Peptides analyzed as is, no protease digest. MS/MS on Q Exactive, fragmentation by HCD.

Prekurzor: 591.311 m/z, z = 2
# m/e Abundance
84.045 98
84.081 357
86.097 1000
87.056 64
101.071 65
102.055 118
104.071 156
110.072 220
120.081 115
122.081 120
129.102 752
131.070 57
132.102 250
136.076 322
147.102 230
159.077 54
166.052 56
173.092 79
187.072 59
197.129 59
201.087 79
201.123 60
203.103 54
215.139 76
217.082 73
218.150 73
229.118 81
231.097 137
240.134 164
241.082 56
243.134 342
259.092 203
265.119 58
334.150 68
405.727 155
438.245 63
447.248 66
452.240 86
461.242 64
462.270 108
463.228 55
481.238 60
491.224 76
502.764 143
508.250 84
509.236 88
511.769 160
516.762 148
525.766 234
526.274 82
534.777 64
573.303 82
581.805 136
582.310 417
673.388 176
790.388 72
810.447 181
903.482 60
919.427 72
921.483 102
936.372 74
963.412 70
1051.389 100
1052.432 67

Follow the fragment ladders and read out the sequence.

Precursor record: m/z 591.311 | charge 2+ | neutral mass 1180.607 Da.

y series, read from the C-terminus, starting from water plus a proton (19.018):
y1 132.102: +113.084 = L/I
y(n) 673.388: +541.286 = an unresolved gap
y(n) 810.447: +137.059 = H
How far from the last y ion to MH+? 371.17 = an unresolved gap

Reading the b ions from the N-terminus, with a proton (1.007) as the start:
b2 259.092: +258.085 = a mass that would fit E + E
b4 509.236: +250.144 = a gap that fits H + L/I (order open)
b(n) 921.483: +412.247 = an unresolved gap
Gap between the last b ion and the whole peptide (MH+, less water): 242.12 = a gap that fits E + L/I, or K + N, or N + Q (order open)

Across the two ladders, b 259.092 to the complement of y 810.447: 113.08 = L/I
Across the two ladders, b 921.483 to the complement of y 132.102: 129.04 = E

These steps get as far as <gap 258.085>LH<gap 412.247>EL, leaving the gaps open. L is written for L/I.

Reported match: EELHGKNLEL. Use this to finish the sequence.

The gap of 258.085 is EE, calculated 258.085.
The gap of 412.247 is GKNL, calculated 412.243.
Total: 1180.609 Da calculated, 1180.607 Da from the precursor.

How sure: firm
What each peak is: 84.045 = E-H2O immonium | 84.081 = K-NH3 immonium | 86.097 = L/I immonium | 87.056 = N immonium | 102.055 = a1+ | 110.072 = H immonium | 132.102 = y1+ | 231.097 = a2+ | 241.082 = b2-H2O+ | 243.134 = y2-H2O+ | 259.092 = b2+ | 405.727 = y7++ | 452.240 = b8-H2O++ | 461.242 = b8++ | 462.270 = y8++ | 481.238 = a4+ | 491.224 = b4-H2O+ | 509.236 = b4+ | 516.762 = b9-H2O++ | 525.766 = b9++ | 582.310 = precursor-H2O++ | 673.388 = y6+ | 790.388 = b7-H2O+ | 810.447 = y7+ | 921.483 = b8+